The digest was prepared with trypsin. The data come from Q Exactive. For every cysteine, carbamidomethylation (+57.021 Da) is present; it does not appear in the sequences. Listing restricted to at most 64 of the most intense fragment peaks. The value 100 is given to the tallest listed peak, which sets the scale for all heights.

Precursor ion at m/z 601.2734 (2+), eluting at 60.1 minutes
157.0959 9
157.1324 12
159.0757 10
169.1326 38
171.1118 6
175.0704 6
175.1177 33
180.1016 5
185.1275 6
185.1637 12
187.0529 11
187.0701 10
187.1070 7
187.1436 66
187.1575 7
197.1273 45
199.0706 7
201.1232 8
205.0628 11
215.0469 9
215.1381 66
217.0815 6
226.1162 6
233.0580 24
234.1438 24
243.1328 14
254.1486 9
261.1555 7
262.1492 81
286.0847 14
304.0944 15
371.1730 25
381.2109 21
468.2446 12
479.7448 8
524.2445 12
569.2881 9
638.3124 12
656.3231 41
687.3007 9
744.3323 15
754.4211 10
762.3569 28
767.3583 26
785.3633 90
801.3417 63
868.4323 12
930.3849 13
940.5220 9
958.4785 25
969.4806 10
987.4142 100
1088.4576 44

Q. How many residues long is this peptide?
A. Its length is 11 residues.

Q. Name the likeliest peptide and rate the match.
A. ITGEGGYFDSR
Confidence: 90%

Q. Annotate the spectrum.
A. y1 = 175.1177, y2 = 262.1492, y4 = 524.2445, y5 = 687.3007, y6 = 744.3323, y7 = 801.3417, y8 = 930.3849, y9 = 987.4142, y10 = 1088.4576, b2 = 215.1381, b2-H2O = 197.1273, b3-H2O = 254.1486, a2 = 187.1436, TG internal = 159.0757, GE internal = 187.0701

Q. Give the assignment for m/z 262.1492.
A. The peak at m/z 262.1492 belongs to y2, i.e. the last 2 residues (SR), charge 1+.

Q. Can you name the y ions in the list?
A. y1, y2, y4, y5, y6, y7, y8, y9 and y10.

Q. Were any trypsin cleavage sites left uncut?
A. It has none.

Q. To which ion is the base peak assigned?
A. That's y9 at m/z 987.4142, in other words the last 9 residues (GEGGYFDSR), charge 1+.